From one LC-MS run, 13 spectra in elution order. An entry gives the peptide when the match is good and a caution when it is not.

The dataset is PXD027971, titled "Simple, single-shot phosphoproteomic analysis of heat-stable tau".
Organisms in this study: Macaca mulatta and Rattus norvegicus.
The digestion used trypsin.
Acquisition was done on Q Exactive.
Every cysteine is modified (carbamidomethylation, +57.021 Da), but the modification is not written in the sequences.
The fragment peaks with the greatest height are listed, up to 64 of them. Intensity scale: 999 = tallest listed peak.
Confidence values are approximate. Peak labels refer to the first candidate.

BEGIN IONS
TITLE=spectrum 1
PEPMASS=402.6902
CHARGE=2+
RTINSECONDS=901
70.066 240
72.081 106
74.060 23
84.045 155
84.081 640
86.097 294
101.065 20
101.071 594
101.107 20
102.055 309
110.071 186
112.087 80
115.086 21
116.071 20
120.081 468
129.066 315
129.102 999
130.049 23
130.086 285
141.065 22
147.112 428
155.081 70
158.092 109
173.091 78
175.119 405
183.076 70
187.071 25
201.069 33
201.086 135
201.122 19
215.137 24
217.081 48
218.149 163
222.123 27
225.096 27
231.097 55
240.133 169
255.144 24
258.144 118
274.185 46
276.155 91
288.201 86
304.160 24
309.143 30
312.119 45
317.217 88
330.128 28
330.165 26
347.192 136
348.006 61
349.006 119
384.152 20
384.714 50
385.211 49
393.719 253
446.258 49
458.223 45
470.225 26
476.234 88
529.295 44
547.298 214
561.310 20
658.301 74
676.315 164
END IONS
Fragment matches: y1 +K = 147.112; y2 +A = 218.149; y3 +E = 347.192; y4 +E = 476.234; y6 +EA = 676.315; y1-18 = 129.102; y1-17 = 130.086; y2-17 = 201.122; y3-17 = 330.165; y4-18 = 458.223; y6-18 = 658.301; b3-17 = 312.119; a1 = 101.071; int. EAE = 330.128; immonium E-18 = 84.045; immonium K-17 = 84.081; immonium K = 101.107; immonium E = 102.055
Ranking:
#1 QEAEEAK, 0.75
#2 AQEEEAK, 0.15
Precursor neutral mass: 803.366 Da

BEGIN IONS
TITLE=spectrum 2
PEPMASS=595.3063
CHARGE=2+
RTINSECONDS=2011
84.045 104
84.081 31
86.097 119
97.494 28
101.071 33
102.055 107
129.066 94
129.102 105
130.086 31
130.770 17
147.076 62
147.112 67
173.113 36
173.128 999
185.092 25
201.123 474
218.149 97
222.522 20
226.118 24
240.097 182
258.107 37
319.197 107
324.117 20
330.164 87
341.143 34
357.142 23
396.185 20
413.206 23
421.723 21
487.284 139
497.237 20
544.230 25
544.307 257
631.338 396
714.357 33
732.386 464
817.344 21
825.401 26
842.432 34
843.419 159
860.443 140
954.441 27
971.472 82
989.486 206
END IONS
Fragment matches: no ion series assigned
Ranking: none found
Precursor neutral mass: 1188.598 Da

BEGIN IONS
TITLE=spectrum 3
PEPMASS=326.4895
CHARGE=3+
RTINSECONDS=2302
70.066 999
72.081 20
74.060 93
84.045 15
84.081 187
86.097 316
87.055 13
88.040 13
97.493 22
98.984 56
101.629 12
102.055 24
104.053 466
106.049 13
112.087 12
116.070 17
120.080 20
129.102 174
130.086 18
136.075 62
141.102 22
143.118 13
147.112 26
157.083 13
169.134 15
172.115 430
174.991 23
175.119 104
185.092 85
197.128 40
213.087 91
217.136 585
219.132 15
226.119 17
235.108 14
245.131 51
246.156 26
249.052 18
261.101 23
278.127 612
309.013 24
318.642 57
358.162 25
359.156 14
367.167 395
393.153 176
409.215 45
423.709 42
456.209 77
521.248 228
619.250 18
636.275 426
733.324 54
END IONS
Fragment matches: no ion series assigned
Ranking: no peptide assigned
Precursor neutral mass: 976.447 Da

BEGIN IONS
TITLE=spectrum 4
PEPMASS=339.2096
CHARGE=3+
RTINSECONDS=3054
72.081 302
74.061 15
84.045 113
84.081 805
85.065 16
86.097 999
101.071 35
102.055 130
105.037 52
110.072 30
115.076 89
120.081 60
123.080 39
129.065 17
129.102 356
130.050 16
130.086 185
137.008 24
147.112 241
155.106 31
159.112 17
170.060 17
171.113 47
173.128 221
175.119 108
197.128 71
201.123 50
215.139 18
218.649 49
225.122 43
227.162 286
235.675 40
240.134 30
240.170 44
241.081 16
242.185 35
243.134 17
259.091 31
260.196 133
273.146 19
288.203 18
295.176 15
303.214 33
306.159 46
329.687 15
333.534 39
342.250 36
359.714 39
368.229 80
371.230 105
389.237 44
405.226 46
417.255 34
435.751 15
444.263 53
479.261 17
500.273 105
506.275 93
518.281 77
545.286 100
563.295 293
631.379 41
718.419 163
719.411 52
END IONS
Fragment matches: no ion series assigned
Ranking: unassigned
Precursor neutral mass: 1014.607 Da

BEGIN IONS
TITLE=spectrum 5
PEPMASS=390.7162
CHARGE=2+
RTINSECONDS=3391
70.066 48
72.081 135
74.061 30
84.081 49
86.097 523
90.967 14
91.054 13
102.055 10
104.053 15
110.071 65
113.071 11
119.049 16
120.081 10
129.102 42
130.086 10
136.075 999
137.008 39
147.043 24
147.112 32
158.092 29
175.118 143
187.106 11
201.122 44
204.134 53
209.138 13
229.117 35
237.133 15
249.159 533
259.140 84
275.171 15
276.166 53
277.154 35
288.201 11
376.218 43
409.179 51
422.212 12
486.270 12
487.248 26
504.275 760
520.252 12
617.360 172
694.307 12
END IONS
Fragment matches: no ion series assigned
Ranking: none found
Precursor neutral mass: 779.418 Da

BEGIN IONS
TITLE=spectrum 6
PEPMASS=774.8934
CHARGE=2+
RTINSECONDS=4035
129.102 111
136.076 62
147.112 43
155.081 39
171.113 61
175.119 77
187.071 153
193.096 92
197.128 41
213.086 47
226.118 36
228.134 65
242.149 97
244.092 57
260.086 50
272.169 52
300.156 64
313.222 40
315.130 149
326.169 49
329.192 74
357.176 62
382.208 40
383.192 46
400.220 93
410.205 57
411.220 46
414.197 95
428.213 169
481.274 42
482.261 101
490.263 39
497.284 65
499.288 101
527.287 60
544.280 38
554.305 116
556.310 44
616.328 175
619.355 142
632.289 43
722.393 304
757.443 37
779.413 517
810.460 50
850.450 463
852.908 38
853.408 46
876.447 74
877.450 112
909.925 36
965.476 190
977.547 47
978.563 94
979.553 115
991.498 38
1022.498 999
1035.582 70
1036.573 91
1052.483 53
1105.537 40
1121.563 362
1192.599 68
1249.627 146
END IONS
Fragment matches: no ion series assigned
Ranking: unidentified
Precursor neutral mass: 1547.772 Da

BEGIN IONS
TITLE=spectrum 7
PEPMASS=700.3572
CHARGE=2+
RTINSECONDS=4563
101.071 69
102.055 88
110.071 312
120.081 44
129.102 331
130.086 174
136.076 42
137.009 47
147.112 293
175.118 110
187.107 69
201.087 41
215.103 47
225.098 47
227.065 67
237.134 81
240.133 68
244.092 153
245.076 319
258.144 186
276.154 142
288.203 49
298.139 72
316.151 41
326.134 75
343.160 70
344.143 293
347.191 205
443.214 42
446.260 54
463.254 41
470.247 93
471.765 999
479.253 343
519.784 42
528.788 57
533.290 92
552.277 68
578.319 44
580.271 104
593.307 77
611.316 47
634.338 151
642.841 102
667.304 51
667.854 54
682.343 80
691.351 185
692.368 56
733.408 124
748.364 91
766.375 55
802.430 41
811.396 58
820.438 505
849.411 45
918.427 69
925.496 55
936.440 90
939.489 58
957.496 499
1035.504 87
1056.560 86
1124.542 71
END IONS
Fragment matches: y1 +K = 147.112; y2 +E = 276.154; y4 +GL = 446.260; y5 +S = 533.290; y1-18 = 129.102; y1-17 = 130.086; y2-18 = 258.144; b8-18 = 849.411; b9-18 = 936.440; parent-18^2 = 691.351; immonium Q = 101.071; immonium E = 102.055
Ranking:
#1 (-17.03)-QNLEALQSSGLEK, 0.60
#2 (-17.03)-QNLEAQLSSGLEK, 0.10
Precursor neutral mass: 1398.700 Da

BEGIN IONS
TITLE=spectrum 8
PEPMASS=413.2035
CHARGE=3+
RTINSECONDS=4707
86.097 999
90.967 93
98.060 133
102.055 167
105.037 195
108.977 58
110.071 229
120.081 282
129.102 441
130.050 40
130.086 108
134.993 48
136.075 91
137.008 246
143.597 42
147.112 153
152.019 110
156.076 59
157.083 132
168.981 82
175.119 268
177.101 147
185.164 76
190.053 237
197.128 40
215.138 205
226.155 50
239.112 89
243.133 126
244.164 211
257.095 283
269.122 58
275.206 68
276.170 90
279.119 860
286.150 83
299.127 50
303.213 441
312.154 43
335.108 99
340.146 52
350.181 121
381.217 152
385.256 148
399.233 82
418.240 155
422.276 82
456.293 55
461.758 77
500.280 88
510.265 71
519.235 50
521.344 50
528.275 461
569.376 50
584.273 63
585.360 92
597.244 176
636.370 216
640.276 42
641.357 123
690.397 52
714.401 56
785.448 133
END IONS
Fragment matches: no ion series assigned
Ranking: no confident match
Precursor neutral mass: 1236.589 Da

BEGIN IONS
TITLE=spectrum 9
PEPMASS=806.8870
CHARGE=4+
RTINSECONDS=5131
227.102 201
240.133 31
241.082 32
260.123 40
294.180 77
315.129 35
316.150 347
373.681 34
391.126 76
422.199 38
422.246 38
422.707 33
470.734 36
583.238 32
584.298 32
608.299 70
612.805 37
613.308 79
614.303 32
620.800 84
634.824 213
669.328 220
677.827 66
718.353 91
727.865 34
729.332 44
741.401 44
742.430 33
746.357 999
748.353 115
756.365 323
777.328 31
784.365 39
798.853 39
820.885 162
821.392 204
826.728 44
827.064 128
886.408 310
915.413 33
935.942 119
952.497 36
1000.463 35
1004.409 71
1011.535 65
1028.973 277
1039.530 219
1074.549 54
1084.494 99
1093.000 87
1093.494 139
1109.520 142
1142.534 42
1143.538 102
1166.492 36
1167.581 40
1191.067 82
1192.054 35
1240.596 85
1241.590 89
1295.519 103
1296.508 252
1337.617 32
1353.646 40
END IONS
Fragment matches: no ion series assigned
Ranking: no reliable match
Precursor neutral mass: 3223.519 Da

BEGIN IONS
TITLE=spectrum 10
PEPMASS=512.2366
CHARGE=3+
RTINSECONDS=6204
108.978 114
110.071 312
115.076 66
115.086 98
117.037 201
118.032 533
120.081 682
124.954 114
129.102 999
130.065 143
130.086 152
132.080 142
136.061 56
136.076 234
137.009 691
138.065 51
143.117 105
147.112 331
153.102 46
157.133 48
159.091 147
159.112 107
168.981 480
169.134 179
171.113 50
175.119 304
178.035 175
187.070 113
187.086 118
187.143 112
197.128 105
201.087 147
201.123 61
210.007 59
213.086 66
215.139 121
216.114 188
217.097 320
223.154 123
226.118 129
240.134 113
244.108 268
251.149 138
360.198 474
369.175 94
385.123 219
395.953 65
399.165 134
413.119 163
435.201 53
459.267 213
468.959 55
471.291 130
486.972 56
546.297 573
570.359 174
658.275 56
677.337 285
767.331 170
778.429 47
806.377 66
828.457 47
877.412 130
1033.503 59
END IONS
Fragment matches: no ion series assigned
Ranking: no confident match
Precursor neutral mass: 1533.688 Da

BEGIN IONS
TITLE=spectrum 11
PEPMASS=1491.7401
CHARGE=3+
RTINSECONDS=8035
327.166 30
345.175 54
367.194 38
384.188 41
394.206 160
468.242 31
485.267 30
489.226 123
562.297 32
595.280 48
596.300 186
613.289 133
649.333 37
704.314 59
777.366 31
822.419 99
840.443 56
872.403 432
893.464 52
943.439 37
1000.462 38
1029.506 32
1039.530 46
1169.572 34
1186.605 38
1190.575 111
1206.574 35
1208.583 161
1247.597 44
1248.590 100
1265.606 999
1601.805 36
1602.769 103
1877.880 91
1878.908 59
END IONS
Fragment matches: no ion series assigned
Ranking: unknown
Precursor neutral mass: 4472.198 Da

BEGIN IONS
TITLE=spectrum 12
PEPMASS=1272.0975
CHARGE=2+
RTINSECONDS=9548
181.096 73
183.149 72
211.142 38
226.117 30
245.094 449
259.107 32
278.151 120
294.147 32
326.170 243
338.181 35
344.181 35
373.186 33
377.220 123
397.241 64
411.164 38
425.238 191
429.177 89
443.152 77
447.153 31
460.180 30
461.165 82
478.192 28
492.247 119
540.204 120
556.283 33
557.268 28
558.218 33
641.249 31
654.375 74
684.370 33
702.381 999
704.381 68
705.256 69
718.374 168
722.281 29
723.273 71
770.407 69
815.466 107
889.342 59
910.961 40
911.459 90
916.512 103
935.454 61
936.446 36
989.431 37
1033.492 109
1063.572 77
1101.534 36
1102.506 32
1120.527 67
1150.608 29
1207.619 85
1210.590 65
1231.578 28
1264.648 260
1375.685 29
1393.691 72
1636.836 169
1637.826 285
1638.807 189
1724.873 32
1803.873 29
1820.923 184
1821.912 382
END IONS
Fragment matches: no ion series assigned
Ranking: unassigned
Precursor neutral mass: 2542.180 Da
Part of the spectrum fits: QFDSPM(+15.99)PSPFQGGSFTLPLDVMK (2+, m/z 1271.60): y3 = 377.220; b4 = 478.192; y4 = 492.247; y6 = 702.381; b6 = 722.281; y7 = 815.466; y8 = 916.512; y15 = 1636.836; y17 = 1820.923

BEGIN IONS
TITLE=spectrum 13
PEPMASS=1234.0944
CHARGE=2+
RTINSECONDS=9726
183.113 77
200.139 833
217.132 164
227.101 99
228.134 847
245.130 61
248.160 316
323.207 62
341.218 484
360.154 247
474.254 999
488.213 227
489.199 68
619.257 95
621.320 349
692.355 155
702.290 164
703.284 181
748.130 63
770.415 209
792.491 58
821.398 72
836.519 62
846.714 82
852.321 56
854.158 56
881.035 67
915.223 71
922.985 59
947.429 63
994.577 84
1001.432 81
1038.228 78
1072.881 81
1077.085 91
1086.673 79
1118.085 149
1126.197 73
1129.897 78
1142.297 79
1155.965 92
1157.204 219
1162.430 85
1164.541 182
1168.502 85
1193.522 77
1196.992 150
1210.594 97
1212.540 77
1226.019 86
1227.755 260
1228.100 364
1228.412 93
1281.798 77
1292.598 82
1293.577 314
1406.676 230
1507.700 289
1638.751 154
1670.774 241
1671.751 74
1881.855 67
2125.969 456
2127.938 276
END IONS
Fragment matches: no ion series assigned
Ranking: unassigned
Precursor neutral mass: 2466.174 Da